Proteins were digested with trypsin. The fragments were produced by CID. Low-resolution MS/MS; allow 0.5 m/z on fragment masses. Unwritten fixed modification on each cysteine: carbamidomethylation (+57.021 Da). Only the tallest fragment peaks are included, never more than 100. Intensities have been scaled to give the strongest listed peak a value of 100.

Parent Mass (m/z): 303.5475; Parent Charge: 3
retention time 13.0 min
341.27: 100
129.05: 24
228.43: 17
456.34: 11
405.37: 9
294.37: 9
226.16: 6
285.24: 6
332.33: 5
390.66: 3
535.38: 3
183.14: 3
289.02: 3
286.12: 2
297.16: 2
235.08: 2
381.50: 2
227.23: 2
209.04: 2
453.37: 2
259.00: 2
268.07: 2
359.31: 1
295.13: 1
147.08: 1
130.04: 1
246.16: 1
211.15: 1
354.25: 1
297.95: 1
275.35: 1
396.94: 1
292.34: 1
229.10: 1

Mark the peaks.
- 129.05: y1-H2O
- 341.27: y6 2+ or y3-H2O
- 405.37: y7 2+
- 456.34: y4

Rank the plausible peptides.
1) VKPKPIVK: very strong

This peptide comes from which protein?
Protein translocase subunit SecA 1 (secA1, A6QF62), residues 812 to 819.